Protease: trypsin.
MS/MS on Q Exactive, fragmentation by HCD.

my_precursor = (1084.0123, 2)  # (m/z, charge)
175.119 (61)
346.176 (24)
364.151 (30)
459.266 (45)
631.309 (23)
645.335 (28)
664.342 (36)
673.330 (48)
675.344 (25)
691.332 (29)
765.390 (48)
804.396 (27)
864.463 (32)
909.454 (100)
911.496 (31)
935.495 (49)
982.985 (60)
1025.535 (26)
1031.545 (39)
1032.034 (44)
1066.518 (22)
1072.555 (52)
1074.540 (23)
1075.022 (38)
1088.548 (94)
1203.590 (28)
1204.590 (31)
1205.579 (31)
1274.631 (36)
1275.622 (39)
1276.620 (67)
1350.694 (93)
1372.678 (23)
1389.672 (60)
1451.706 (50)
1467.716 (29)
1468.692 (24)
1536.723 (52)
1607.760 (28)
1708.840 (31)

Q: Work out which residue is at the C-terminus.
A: That is arginine (R).

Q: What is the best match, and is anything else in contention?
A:
1) SDFPLAFDAMHAVTGPYATR - near certain, 99%

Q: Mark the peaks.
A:
175.119 y1
631.309 b6
664.342 y6
765.390 y7
864.463 y8
909.454 y17 2+
935.495 y9
982.985 y18 2+
1072.555 y10
1075.022 precursor-H2O 2+
1203.590 y11
1204.590 y11 isotope
1274.631 y12
1536.723 y14
1607.760 y15

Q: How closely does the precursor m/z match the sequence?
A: A theoretical m/z of 1084.0175 puts the error at -4.8 ppm.

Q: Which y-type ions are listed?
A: y1, y6, y7, y8, y9, y10, y11, y12, y14, y15, y17 and y18.

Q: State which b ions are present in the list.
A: b6.